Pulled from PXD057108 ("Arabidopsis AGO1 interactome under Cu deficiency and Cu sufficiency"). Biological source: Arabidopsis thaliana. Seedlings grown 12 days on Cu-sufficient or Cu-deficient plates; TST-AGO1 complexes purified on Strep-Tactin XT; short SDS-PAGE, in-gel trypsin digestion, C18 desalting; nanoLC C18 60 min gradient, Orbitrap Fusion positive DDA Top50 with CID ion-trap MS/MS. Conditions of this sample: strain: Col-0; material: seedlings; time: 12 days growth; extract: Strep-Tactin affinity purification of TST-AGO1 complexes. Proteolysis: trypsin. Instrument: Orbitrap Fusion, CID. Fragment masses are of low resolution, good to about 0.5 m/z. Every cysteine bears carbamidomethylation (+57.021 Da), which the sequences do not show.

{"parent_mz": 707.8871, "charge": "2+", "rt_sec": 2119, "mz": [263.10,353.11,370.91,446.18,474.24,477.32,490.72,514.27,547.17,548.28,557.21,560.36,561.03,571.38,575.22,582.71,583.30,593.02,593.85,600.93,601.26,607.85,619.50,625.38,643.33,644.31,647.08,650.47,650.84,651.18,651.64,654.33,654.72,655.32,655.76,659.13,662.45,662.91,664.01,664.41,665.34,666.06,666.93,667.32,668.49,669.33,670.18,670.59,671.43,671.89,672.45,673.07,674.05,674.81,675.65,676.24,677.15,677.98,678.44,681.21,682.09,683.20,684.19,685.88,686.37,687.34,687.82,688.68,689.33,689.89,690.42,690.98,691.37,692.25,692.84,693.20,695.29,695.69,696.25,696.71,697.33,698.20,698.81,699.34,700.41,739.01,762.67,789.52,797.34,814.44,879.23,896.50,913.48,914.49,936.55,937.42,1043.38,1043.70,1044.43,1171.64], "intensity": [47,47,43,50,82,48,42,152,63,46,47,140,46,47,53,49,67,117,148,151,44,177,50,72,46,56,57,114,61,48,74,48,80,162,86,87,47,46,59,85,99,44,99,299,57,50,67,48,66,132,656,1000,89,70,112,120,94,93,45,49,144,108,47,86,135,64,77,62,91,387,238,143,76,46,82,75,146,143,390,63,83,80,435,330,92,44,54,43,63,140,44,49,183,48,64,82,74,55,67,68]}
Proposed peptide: SLTSLVNGERNPK
Assignment confidence: 99%
Other contenders: none close
Modified residues: none
Theoretical neutral mass: 1413.7576 Da
Precursor error: +1.5 ppm
Matched intensity: 16%
Bonds covered: 7 of 12
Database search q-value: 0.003
Neutral mass: 1413.760 Da
Peaks accounted for:
y_4: 514.27
y_5: 643.33
y_7: 814.44
y_8: 913.48
y_11(2+): 607.85
y_12(2+): 664.41
b_6: 601.26
b_11: 1171.64
y_5-H2O: 625.38
y_7-NH3: 797.34
y_8-NH3: 896.50
b_6-H2O: 583.30
a_5: 474.24
parent-H2O(2+): 698.81
y_8 M+1: 914.49